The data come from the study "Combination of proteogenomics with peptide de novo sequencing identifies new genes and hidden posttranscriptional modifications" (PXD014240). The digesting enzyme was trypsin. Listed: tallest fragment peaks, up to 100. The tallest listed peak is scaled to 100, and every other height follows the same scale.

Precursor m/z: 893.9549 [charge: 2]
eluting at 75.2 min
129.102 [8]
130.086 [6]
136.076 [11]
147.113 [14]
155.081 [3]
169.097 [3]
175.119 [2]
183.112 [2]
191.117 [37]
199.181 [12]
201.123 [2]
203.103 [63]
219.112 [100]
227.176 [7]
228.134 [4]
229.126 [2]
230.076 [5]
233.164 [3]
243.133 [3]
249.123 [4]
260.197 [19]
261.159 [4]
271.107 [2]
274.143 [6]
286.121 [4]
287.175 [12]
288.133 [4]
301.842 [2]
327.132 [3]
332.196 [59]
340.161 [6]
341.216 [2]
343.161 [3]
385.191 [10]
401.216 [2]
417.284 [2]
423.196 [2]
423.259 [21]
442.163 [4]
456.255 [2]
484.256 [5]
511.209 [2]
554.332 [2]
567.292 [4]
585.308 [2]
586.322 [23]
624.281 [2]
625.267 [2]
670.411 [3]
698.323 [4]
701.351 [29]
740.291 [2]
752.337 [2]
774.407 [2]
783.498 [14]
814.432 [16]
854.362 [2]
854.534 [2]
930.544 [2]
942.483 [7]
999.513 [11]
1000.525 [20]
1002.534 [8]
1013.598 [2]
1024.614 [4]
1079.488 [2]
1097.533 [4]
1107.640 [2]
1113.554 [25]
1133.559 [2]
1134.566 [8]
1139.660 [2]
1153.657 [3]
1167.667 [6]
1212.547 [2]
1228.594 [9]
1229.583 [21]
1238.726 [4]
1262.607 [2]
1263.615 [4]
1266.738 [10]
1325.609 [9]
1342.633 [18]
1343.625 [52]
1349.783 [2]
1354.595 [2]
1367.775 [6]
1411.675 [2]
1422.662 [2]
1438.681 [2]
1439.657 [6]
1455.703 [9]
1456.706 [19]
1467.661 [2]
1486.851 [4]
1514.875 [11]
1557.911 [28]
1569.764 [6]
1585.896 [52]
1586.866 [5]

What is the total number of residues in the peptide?
A total of 15 residues.

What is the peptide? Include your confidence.
AFLLNDNGQIDYYLK
Confidence: 0.99

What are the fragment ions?
- 219.112: b2
- 332.196: b3
- 191.117: a2
- 701.351: y5
- 1113.554: y9
- 586.322: y4
- 423.259: y3
- 260.197: y2
- 1342.633: y11
- 814.432: y6
- 147.113: y1
- 199.181: internal LL-28
- 999.513: y8
- 136.076: Imm-Y
- 1228.594: y10
- 1325.609: y11-17
- 1455.703: y12
- 129.102: y1-18
- 942.483: y7
- 227.176: internal LL
- 130.086: y1-17
- 230.076: internal ND
- 442.163: internal DYY
- 261.159: internal FL
- 228.134: internal LN
- 343.161: internal LND
- 327.132: internal YY
- 233.164: internal FL-28
- 1438.681: y12-17
- 341.216: internal LLN